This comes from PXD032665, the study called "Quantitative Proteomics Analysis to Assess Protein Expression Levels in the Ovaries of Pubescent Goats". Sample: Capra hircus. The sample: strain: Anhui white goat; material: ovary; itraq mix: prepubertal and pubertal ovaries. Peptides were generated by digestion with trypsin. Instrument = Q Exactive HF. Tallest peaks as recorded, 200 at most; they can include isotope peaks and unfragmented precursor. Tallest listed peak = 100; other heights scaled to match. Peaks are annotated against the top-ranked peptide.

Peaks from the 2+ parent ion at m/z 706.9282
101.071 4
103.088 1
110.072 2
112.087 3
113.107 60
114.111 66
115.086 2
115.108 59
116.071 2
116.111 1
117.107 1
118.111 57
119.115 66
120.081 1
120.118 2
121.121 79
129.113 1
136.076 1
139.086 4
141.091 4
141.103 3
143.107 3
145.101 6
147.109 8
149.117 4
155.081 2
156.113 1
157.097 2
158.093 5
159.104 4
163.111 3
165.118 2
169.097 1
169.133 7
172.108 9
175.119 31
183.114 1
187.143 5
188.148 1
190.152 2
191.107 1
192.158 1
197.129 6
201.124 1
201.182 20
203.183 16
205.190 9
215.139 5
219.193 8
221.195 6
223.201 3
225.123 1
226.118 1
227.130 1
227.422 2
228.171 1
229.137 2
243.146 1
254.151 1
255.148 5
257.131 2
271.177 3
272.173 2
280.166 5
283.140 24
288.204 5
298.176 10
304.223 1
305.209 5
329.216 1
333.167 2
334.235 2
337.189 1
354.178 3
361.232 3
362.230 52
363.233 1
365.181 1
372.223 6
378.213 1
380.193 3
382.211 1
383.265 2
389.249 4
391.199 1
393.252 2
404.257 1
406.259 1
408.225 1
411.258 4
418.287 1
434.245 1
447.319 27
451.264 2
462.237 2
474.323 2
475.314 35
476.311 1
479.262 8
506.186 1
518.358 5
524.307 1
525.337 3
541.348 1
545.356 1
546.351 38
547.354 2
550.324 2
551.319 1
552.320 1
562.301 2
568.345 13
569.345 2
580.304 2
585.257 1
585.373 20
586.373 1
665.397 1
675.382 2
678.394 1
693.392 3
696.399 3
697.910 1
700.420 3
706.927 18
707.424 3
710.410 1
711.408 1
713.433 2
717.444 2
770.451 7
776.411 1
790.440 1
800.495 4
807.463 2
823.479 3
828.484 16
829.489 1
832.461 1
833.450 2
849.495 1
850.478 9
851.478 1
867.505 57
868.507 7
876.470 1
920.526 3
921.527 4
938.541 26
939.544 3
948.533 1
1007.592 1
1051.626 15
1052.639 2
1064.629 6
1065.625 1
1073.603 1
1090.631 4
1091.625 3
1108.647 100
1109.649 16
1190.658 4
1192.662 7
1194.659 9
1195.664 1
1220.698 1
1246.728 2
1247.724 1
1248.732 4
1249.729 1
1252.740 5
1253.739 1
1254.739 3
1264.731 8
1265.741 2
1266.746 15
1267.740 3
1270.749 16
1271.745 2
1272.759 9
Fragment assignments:
mz,ion
1108.647,b9-NH3
121.121,reporter
114.111,reporter
119.115,reporter
113.107,reporter
115.108,reporter
867.505,y8
118.111,reporter
362.230,b1
546.351,b3
475.314,b2
175.119,y1
447.319,a2
938.541,y9
283.140,int(PGQ)
585.373,y5
706.927,parent++
828.484,b6
1109.649,b9-NH3 13C
1051.626,y10
568.345,y5-NH3
298.176,int(PVT)
850.478,y8-NH3
479.262,int(PGQPV)
868.507,y8 13C
770.451,y7
169.133,int(PV-CO)
372.223,y3-NH3
197.129,int(PV)
518.358,a3
288.204,y2
158.093,y1-NH3
280.166,int(PVT-H2O)
215.139,int(TL)
187.143,int(TL-CO)
921.527,y9-NH3
101.071,immonium Q
411.258,int(PVTL)
800.495,a6
389.249,y3
700.420,b5
939.544,y9 13C
354.178,int(APGQ)
707.424,parent++ 13C
112.087,immonium R-NH3
380.193,int(PGQP)
271.177,y2-NH3
141.103,int(AP-CO)
920.526,y9-H2O
696.399,y6-NH3
155.081,int(PG)
547.354,b3 13C
713.433,y6
580.304,int(PGQPVT)
569.345,y5-NH3 13C
1052.639,y10 13C
334.235,a1
120.118,reporter
586.373,y5 13C
1007.592,b8-NH3
829.489,b6 13C
116.111,reporter
363.233,b1 13C
382.211,int(GQPV)
851.478,y8-NH3 13C
188.148,int(TL-CO) 13C
849.495,y8-H2O
226.118,int(QP)
201.124,int(VT)
117.107,reporter
697.910,parent-H2O++
169.097,int(AP)
129.113,immonium R
183.114,int(VT-H2O)
First choice: [+304.2054]-GLAPGQPVTLR (confidence 99%)
PTMs: an iTRAQ 8-plex tag on the N-terminus
Molecular formula: C56[13C]7H109N18[15N]O17
Mass error: -2.5 ppm
Neutral mass: 1411.842 Da
Order not shown by the fragments: P7-V8